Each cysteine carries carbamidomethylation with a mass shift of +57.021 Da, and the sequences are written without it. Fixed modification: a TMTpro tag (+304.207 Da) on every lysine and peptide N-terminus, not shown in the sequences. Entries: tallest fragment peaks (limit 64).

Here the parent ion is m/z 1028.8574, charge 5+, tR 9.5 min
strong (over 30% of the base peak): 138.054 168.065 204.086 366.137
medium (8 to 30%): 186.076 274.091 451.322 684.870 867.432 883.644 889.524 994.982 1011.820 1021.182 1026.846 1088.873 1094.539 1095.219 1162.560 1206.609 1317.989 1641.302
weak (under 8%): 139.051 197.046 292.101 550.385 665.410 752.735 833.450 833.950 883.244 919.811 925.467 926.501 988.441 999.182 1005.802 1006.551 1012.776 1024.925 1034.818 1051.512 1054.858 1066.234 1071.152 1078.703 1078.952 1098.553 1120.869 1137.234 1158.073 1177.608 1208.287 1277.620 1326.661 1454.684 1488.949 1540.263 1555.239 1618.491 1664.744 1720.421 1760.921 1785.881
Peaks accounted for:
451.322	y1
550.385	y2
665.410	y3
926.501	y5
889.524	b6
684.870	b10^2
867.432	b13^2
994.982	b16-NH3^2
138.054	ox HexNAc fragment
168.065	ox HexNAc-2H2O
186.076	ox HexNAc-H2O
204.086	ox HexNAc
366.137	ox HexHexNAc
1026.846	Y0^3
1094.539	Y1^3
1641.302	Y1^2
Candidate: DGSIVIHNLDYSDNGTFTCDVK, glycosylated (about 2061 Da of glycan, composition uncertain), taking the precursor as the M+1 isotope peak
Est. probability: 90%

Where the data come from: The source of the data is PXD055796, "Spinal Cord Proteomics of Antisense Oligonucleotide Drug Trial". Sampled organism(s): Homo sapiens. Sample details: run type: fraction series; material: spinal cord tissue; extract: high-pH reversed-phase peptide fraction; fraction: 60. Peptides were generated by digestion with trypsin. Instrument = Orbitrap Astral; fragmentation = HCD.